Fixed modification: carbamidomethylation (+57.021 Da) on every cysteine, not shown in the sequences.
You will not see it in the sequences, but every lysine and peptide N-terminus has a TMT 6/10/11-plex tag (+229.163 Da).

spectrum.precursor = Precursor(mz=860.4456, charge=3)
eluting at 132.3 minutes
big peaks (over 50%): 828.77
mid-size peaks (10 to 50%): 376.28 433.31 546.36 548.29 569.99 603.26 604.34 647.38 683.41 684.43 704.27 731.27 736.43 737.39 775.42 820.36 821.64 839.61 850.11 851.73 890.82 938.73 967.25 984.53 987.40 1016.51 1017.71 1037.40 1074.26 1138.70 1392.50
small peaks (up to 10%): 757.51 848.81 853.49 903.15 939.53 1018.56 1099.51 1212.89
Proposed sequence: EMIPFAVVGSDHEYQVN(deam)GK
Assignment confidence: 0.99
Lower-ranked matches: none
PTMs: deamidation on N17
Elemental formula: C110[13C]8H181N25[15N]2O35S
Error: +0.3 ppm
Organism: Homo sapiens
Neutral mass: 2578.315 Da
Assignments:
mz,ion
376.28,y1
433.31,y2
548.29,y3
603.26,b3
647.38,y4
704.27,y10²⁺
775.42,y5
821.64,b13²⁺
903.15,b14²⁺
967.25,b15²⁺
1016.51,b16²⁺
1074.26,b17²⁺

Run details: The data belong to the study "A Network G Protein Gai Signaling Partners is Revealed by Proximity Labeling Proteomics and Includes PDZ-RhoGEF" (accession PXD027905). The analysed material came from Homo sapiens. Proteins were subjected to digestion with trypsin. Peptides were fragmented with CID and the spectra were recorded on Orbitrap Fusion. The fragment scans are low resolution (about ±0.5 m/z).